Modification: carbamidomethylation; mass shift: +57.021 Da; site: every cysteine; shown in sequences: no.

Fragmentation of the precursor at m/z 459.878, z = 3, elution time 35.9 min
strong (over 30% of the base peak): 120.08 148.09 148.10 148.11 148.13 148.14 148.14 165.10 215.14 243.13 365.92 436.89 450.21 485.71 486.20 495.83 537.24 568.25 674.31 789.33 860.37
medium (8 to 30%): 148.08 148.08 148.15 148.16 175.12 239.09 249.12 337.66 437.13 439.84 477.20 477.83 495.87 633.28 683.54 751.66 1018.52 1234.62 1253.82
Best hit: LEFQADHSMSGR (almost certain)
Modifications: none; Formula: C57H88N18O20S; Calculated mass: 1376.6143 Da; Cleavages seen: 7 of 11; Precursor neutral mass: 1376.612 Da
Explained peaks:
120.08 immonium F
175.12 y1
215.14 a2
243.13 b2
337.66 y6++
450.21 y4
485.71 y9-H2O++
486.20 y9-NH3++
537.24 y5
568.25 y10++
674.31 y6
789.33 y7
860.37 y8

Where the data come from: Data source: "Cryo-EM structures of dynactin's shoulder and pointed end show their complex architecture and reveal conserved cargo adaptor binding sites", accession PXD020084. The sample is from Homo sapiens. The proteins had been digested by trypsin. Source instrument: Orbitrap Fusion Lumos.